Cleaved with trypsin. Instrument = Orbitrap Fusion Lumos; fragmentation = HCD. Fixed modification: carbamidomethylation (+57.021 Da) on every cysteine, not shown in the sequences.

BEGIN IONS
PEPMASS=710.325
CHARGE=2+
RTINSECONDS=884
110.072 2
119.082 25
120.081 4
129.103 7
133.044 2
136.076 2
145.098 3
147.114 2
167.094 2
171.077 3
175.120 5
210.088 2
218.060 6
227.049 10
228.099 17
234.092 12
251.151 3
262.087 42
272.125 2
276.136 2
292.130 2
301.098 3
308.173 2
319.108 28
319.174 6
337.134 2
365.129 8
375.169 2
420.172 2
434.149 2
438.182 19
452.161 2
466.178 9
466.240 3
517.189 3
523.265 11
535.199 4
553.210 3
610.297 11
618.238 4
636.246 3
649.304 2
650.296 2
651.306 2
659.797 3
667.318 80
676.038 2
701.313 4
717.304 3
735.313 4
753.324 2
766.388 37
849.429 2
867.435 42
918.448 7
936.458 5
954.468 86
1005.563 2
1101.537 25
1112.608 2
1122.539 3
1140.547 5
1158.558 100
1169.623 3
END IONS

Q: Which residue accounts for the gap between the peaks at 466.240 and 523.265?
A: The interval measures 57.025 and matches glycine (G), residue mass 57.021.

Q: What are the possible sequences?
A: TCGFSTVGSGFGSR, probability 0.99

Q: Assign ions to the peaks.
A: [(120.081, "immonium F"), (133.044, "immonium C(cam)"), (175.120, "y(1)"), (218.060, "internal CG"), (234.092, "a(2)"), (262.087, "b(2)"), (292.130, "internal GFS"), (301.098, "b(3)-H2O"), (319.108, "b(3)"), (319.174, "y(3)"), (365.129, "internal CGF"), (438.182, "a(4)"), (452.161, "internal CGFS"), (466.178, "b(4)"), (466.240, "y(4)"), (523.265, "y(5)"), (535.199, "b(5)-H2O"), (553.210, "b(5)"), (610.297, "y(6)"), (636.246, "b(6)-H2O"), (649.304, "y(7)-H2O"), (650.296, "y(7)-NH3"), (659.797, "y(13)++"), (667.318, "y(7)"), (701.313, "precursor-H2O++"), (735.313, "b(7)-H2O"), (753.324, "b(7)"), (766.388, "y(8)"), (849.429, "y(9)-H2O"), (867.435, "y(9)"), (936.458, "y(10)-H2O"), (954.468, "y(10)"), (1101.537, "y(11)"), (1140.547, "y(12)-H2O"), (1158.558, "y(12)")]